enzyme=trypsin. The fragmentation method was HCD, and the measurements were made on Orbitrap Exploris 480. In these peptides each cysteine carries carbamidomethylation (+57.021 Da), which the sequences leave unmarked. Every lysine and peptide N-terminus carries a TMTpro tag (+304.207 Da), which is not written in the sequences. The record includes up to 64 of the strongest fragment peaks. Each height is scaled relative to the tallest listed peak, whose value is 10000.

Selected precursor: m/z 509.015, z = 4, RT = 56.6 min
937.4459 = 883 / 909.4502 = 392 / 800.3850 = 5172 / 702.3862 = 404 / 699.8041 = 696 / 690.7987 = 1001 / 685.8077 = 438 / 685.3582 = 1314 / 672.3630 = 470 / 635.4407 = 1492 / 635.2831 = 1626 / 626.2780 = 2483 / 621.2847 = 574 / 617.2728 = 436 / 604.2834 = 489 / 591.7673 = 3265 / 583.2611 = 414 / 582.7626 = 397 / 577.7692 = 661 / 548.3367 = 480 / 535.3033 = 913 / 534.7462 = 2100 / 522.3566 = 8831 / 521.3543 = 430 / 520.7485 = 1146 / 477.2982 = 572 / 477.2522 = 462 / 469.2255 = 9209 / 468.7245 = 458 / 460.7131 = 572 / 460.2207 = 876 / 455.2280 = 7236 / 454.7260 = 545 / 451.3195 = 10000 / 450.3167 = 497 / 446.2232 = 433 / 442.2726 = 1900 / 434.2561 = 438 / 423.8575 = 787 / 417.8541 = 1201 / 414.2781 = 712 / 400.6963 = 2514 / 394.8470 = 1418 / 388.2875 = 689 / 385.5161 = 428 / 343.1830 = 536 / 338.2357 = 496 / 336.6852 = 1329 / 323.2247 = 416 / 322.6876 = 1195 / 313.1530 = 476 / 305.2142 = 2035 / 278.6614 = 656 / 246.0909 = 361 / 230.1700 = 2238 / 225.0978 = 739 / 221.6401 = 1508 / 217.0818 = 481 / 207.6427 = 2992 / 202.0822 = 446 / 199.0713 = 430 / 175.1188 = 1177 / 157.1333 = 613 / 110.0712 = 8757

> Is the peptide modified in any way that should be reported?
The answer is no.

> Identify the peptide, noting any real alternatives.
1) HNEDHMNSELAK, 0.99

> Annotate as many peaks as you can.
{"H immonium": 110.0712, "internal SE-H2O": 199.0713, "internal NS": 202.0822, "internal SE": 217.0818, "b1^2": 221.6401, "internal MN": 246.0909, "b2^2": 278.6614, "whole tag": 305.2142, "b5^3": 313.1530, "b3^2": 343.1830, "b7^3": 394.8470, "b4^2": 400.6963, "a1": 414.2781, "b8^3": 423.8575, "b1": 442.2726, "y1": 451.3195, "b5-H2O^2": 460.2207, "b5-NH3^2": 460.7131, "b5^2": 469.2255, "y2": 522.3566, "b6^2": 534.7462, "b7-H2O^2": 582.7626, "b7-H2O^2 iso1": 583.2611, "b7^2": 591.7673, "b8-H2O^2": 626.2780, "b8^2": 635.2831, "y3": 635.4407, "b3": 685.3582, "b9-H2O^2": 690.7987, "b9^2": 699.8041, "b4": 800.3850, "a5": 909.4502, "b5": 937.4459}